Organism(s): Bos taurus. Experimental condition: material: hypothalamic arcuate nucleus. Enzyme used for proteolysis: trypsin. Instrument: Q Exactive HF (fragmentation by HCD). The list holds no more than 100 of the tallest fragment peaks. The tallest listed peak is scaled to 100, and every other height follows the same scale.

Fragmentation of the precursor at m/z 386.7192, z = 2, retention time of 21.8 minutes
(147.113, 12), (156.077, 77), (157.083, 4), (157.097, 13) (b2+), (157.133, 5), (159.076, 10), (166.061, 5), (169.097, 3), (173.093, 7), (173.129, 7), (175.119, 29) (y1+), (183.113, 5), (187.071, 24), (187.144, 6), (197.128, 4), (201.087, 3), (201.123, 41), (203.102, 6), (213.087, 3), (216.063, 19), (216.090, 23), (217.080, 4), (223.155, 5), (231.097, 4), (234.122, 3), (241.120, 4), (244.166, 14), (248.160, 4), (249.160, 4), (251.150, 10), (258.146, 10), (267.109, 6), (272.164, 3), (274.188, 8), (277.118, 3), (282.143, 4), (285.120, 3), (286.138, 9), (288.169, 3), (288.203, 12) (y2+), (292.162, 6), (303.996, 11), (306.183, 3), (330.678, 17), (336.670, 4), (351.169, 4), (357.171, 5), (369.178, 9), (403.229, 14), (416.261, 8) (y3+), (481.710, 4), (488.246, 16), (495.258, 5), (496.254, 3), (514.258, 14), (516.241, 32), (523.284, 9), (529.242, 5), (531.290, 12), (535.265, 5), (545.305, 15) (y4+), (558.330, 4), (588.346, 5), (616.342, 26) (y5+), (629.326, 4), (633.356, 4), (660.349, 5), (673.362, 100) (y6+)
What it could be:
  VGAEQLR	almost certain
PTMs: none
Error: -0.1 ppm
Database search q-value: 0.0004
Protein: Coronin-7 (CORO7, Q0V8F1)
Residues: 617-623
Protein's organism: Bos taurus